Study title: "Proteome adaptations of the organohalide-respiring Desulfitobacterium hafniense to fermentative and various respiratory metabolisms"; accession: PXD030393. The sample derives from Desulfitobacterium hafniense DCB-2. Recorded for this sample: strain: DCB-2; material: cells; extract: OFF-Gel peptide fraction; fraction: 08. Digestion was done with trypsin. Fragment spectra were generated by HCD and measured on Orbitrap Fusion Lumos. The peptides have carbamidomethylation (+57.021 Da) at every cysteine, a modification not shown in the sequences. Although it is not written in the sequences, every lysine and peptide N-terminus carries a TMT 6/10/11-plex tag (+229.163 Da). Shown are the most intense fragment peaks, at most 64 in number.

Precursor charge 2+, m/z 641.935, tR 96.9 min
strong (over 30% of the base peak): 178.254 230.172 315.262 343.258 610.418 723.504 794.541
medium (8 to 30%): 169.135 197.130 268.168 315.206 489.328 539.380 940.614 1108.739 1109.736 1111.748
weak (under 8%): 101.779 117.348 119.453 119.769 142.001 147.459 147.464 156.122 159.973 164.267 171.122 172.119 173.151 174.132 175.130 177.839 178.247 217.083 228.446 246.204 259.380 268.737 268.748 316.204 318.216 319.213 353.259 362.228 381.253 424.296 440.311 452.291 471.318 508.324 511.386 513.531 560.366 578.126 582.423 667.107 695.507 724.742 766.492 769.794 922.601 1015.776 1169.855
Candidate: LPVAIAP(+15.99)K
Estimated probability: 90%
Intensity explained: 65%; Bonds covered: 6 of 7; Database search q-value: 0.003; Protein match: Elongation factor G (Dhaf_2972, B8FYS2); Protein positions: 386-393
Ion assignments: 230.172 intact tag; 343.258 b1; 610.418 b4; 315.262 a1; 794.541 b6; 723.504 b5; 539.380 b3; 268.168 internal PVA; 489.328 y2; 197.130 internal PV; 169.135 internal PV-CO; 940.614 y7; 381.253 internal PVAI; 440.311 b2; 695.507 a5; 582.423 a4; 471.318 y2-H2O; 452.291 internal PVAIA; 560.366 y3; 511.386 a3